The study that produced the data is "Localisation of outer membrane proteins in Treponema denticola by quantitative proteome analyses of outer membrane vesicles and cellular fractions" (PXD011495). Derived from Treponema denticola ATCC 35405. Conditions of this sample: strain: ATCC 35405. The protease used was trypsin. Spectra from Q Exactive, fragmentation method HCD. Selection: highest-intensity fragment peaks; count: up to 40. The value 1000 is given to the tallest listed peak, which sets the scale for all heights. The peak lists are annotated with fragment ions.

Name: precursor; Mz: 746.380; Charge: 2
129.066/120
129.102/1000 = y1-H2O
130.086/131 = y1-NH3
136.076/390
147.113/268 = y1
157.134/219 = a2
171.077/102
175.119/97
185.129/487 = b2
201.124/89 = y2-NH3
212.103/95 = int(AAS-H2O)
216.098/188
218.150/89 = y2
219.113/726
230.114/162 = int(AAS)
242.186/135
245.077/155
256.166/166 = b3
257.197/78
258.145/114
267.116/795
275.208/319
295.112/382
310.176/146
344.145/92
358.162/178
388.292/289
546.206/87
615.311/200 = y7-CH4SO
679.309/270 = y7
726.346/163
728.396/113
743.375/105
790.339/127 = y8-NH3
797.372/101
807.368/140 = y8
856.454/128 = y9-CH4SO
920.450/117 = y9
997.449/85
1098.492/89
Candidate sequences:
#1 IAASTQIQGGM[+15.9949]EAAK (99%)
Mods: oxidation on M11
Theoretical neutral mass: 1490.7399 Da
Matched intensity: 42%
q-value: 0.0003
From protein: SPFH domain/Band 7 family protein (TDE_0704, Q73PU2)
Residues whose order the peaks leave open: I1-A2, S4-Q6, G9-A13